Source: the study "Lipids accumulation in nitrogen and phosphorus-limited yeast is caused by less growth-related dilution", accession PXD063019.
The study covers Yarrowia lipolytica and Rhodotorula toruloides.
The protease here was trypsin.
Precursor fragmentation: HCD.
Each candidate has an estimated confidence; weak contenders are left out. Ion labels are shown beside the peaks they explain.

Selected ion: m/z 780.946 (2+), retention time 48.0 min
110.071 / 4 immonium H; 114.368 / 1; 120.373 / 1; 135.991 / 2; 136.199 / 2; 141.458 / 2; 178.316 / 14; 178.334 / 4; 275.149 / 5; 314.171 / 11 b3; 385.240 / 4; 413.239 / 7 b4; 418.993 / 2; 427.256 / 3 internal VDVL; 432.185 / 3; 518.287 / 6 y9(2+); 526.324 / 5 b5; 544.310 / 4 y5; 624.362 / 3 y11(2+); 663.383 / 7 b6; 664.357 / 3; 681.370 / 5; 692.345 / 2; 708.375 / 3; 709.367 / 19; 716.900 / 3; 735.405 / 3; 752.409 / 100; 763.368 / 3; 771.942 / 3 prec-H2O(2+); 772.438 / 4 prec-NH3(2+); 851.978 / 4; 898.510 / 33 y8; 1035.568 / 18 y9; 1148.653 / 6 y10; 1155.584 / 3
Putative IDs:
#1 VVDVLHPTRPNVSK, 90%
Mods: none; Molecular formula: C69H117N21O20; Theoretical neutral mass: 1559.8784 Da; Backbone bonds with an ion: 5 of 13; Precursor neutral mass: 1559.877 Da; Residues the ladder does not order: V1-D3, P7-R9, P10-K14